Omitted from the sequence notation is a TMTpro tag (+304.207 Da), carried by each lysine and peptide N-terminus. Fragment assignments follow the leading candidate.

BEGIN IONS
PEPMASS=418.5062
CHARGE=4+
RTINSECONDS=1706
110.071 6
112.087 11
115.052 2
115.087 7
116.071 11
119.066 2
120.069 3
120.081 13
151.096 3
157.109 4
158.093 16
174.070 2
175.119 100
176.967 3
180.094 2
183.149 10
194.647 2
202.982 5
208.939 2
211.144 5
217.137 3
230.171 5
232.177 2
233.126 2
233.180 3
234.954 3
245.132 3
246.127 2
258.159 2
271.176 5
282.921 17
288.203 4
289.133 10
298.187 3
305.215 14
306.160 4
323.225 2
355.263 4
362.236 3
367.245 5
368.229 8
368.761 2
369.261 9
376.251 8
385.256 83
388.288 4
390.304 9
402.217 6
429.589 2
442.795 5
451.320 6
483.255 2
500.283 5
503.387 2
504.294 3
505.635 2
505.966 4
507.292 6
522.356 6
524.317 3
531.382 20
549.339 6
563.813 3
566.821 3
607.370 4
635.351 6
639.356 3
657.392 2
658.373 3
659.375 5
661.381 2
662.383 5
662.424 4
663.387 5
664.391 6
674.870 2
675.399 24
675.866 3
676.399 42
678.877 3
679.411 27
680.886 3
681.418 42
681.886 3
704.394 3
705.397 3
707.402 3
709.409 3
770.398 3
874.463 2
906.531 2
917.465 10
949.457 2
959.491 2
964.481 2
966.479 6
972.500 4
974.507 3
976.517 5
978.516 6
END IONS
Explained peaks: 175.119 [y1], 288.203 [y2], 385.256 [y3], 500.283 [y4], 369.261 [b1++], 442.795 [b2++], 429.589 [b5+++], 157.109 [y1-H2O], 158.093 [y1-NH3], 271.176 [y2-NH3], 367.245 [y3-H2O], 368.229 [y3-NH3], 483.255 [y4-NH3], 639.356 [y5-NH3], 770.398 [y6-NH3], 917.465 [y7-NH3], 112.087 [immonium R-NH3], 120.081 [immonium F], 305.215 [intact tag]
ID: KFMRDPIR 99%
Elemental formula: C63[13C]14H129N17[15N]4O17S
Monoisotopic mass: 1669.9947 Da
Error: +0.6 ppm
Bonds covered: 6 of 7
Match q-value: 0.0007
Neutral mass: 1669.996 Da
Order not fixed by the main ion series: M3-R4

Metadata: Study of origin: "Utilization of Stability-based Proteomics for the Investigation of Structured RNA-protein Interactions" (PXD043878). Sample species: Homo sapiens. Recorded for this sample: strain: LNCaP; material: nuclear lysate. Proteolysis: trypsin. MS/MS on Orbitrap Exploris 480, fragmentation by HCD.